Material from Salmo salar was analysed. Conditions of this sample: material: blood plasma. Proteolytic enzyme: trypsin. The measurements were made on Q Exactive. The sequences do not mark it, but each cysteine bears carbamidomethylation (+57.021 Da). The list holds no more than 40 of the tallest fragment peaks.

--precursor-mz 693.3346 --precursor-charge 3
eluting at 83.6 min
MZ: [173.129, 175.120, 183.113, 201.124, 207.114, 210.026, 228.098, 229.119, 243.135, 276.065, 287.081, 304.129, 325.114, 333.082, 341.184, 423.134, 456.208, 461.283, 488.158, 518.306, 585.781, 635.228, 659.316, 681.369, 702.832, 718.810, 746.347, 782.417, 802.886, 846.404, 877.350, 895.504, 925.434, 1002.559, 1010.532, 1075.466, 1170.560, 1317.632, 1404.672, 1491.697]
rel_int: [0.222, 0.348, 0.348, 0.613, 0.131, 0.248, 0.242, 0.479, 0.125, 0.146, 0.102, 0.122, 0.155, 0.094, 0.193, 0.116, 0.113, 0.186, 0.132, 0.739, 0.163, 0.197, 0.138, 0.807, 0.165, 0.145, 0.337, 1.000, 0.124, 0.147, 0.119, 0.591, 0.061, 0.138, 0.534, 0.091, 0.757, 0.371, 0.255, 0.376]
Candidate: LDGTSLSSFCDLTYGGTKR
Confidence: very strong, 99%
Alternative assignments: nothing close
PTMs: only the fixed ones; Elemental formula: C88H140N24O32S; Calculated monoisotopic mass: 2076.9786 Da; Mass error: +1.6 ppm; Share of listed intensity explained: 77%; Bond coverage: 14 of 18; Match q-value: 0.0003; Protein's organism: Salmo salar; Neutral mass: 2076.982 Da
Fragment ions: 175.12 y1+, 201.12 a2+, 229.12 b2+, 276.07 int(CD), 341.18 y6++, 423.13 int(FCD), 456.21 b5-H2O+, 461.28 y4+, 518.31 y5+, 585.78 y10++, 659.32 y11++, 681.37 y6+, 702.83 y12++, 746.35 y13++, 782.42 y7+, 802.89 y14++, 846.40 y15++, 895.50 y8+, 925.43 y17++, 1010.53 y9+, 1170.56 y10+, 1317.63 y11+, 1404.67 y12+, 1491.70 y13+